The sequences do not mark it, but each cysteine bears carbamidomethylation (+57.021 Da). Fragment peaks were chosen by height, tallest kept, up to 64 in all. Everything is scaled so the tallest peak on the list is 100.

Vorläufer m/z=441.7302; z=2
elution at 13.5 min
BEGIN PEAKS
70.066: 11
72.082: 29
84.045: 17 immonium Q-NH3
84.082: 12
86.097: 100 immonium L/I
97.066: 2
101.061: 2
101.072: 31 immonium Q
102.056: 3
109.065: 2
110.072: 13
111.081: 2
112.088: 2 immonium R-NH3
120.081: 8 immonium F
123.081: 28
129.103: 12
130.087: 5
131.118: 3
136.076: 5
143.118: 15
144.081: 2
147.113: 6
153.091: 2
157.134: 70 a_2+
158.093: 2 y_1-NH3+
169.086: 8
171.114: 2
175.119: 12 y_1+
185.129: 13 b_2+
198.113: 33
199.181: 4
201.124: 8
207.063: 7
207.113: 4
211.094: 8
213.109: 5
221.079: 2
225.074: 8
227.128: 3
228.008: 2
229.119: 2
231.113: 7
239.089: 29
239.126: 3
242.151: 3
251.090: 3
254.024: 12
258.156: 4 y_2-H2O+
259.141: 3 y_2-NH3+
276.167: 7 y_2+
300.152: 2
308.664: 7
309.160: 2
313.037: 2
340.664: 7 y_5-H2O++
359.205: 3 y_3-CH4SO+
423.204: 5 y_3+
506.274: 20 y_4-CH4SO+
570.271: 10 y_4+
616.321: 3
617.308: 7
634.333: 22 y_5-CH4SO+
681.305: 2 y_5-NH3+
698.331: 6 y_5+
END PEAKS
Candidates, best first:
1. ALQFM(ox)TR (near certain, 99%)
Modified residues: oxidation on M5 | Elemental formula: C38H63N11O11S | Calculated mass: 881.4429 Da | Precursor mass error: +3.3 ppm | Explained intensity: 51% | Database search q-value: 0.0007 | Species: Nitrospira moscoviensis | Stretches of unproven order: A1-L2

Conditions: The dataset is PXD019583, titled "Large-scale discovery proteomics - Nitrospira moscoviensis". The sample originates from Nitrospira moscoviensis. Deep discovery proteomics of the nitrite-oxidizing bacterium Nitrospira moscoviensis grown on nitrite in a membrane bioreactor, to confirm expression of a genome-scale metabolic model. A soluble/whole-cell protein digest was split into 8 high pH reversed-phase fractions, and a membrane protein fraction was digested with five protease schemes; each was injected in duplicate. Conditions of this sample: strain: M-1; genome: NZ_CP011801.1; material: cells; medium: NOB mineral salts medium with nitrite; setting: membrane bioreactor, steady state; extract: membrane protein fraction (DDM solubilised). Protease used: trypsin. Acquired on Q Exactive.